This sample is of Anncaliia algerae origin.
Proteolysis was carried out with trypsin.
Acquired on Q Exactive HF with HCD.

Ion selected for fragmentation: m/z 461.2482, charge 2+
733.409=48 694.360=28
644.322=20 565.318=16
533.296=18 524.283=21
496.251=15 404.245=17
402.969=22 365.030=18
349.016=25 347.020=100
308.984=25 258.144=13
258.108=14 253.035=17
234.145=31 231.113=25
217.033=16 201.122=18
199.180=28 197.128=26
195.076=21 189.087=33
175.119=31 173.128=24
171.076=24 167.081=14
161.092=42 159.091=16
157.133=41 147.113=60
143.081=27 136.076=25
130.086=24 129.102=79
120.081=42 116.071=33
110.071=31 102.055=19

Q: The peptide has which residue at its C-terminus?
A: The residue is lysine (K).

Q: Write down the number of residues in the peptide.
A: The peptide is 9 residues long.

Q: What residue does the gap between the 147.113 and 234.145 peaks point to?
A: Difference 87.032, in line with serine (S) (residue mass 87.032).

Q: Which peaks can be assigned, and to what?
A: 147.113 [y1 +K], 234.145 [y2 +S], 533.296 [y5 +EGL], 733.409 [y7 +SL], 189.087 [b2 +ST], 129.102 [y1-H2O], 130.086 [y1-NH3], 258.144 [y5-H2O^2+], 171.076 [b2-H2O], 258.108 [b3-H2O], 161.092 [a2], 102.055 [E immonium]

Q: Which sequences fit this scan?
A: STSLEGLSK (confident)

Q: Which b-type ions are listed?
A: b2.